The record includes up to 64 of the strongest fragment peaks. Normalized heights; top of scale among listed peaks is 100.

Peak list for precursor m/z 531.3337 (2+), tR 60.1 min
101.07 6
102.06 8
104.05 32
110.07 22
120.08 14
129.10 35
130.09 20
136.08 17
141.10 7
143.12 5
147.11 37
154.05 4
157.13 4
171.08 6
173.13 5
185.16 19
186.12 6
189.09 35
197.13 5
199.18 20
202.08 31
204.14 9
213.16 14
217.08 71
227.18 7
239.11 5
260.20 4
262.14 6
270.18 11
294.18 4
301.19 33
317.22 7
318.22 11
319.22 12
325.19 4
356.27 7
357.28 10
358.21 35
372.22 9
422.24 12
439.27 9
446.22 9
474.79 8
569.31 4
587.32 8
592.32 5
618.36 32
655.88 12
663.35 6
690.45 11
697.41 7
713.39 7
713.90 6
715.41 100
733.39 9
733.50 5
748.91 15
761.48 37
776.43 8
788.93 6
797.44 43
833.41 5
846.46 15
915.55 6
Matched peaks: y1 +K at 147.11, y2 +G at 204.14, y3 +P at 301.19, y4 +A at 372.22, y8(2+) at 439.27, y9(2+) +A at 474.79, b6 at 690.45, b7 +A at 761.48, b9 +PG at 915.55, y1-H2O at 129.10, y1-NH3 at 130.09, y2-H2O at 186.12, a2 at 157.13, int VAPG at 325.19, imm(H) at 110.07
Hits:
* IAHRIVAPGK	secure, 99%
Calculated monoisotopic mass: 1060.6505 Da; Intensity explained: 26%; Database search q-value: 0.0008; Neutral mass: 1060.653 Da; Cleavage: one end was not made by the enzyme; Residues the ladder does not order: H3-V6

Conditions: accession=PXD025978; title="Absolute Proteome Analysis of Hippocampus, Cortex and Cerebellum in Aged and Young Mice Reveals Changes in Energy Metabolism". The sample material stems from Mus musculus. Conditions of this sample: strain: C57BL/10J; extract: SDS lysate, MED FASP LysC and trypsin digest. Proteolytic enzyme: trypsin. Spectra were recorded on Q Exactive HF using HCD fragmentation.